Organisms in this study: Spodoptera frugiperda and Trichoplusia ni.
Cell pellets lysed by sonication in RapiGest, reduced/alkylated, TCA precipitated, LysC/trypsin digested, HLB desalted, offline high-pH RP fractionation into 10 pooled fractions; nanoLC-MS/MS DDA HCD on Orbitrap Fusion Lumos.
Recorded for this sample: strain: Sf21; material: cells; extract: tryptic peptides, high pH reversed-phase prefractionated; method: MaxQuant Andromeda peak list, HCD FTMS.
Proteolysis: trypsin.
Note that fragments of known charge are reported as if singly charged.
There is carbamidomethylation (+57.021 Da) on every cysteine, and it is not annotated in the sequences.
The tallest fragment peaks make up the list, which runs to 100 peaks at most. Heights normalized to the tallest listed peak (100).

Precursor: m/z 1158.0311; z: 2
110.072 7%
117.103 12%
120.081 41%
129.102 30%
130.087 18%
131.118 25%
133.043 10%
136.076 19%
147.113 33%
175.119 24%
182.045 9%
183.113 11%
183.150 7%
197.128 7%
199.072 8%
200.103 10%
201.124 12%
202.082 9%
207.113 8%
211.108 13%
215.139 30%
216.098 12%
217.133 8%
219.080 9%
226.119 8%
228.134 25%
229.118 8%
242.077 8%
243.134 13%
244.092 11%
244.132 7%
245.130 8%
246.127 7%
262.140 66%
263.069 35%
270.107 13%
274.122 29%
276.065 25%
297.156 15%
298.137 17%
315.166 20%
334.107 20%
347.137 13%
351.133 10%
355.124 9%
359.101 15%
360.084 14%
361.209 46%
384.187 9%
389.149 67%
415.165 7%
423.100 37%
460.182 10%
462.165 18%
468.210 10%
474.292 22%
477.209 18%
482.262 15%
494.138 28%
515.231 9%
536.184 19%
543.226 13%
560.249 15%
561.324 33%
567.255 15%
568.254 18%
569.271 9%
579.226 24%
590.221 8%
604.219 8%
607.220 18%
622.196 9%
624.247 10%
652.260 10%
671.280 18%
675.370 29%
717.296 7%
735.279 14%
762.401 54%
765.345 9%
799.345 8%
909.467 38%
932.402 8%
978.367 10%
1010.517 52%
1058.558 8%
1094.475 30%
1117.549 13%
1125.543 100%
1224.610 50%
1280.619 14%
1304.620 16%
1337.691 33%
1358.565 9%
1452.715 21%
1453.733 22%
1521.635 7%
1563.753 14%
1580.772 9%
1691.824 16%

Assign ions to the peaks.
| m/z | ion |
|---|---|
| 120.08 | imm. F |
| 129.10 | y1-H2O |
| 130.09 | y1-NH3 |
| 133.04 | imm. C(cam) |
| 147.11 | y1 |
| 183.11 | internal SL-H2O |
| 200.10 | internal AQ |
| 201.12 | internal SL |
| 202.08 | internal SN |
| 216.10 | internal QD-CO |
| 219.08 | internal M[Oxidation]A |
| 229.12 | internal DL |
| 244.09 | internal QD |
| 244.13 | y2-H2O |
| 246.13 | a2 |
| 262.14 | y2 |
| 263.07 | internal DM[Oxidation] |
| 274.12 | b2 |
| 276.07 | internal CD |
| 297.16 | internal NSL-H2O |
| 315.17 | internal NSL |
| 334.11 | internal DM[Oxidation]A |
| 347.14 | internal M[Oxidation]AQ |
| 361.21 | y3 |
| 389.15 | b3 |
| 423.10 | internal CDM[Oxidation] |
| 462.17 | internal DM[Oxidation]AQ |
| 474.29 | y4 |
| 494.14 | internal CDM[Oxidation]A |
| 536.18 | b4 |
| 543.23 | b5-CH4SO |
| 561.32 | y5 |
| 579.23 | a5 |
| 607.22 | b5 |
| 671.28 | b6-CH4SO |
| 675.37 | y6 |
| 735.28 | b6 |
| 762.40 | y7 |
| 799.35 | b7-CH4SO |
| 909.47 | y8 |
| 978.37 | b8 |
| 1010.52 | y9 |
| 1125.54 | y10 |
| 1224.61 | y11 |
| 1337.69 | y12 |
| 1452.72 | y13 |
| 1563.75 | y14-NH3 |
| 1580.77 | y14 |
| 1691.82 | y15-NH3 |

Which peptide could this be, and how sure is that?
LCDM[Oxidation]AQQDLVDTFSNSLVDK
Reliability: 99%

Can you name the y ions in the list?
y1, y2, y3, y4, y5, y6, y7, y8, y9, y10, y11, y12, y13 and y14.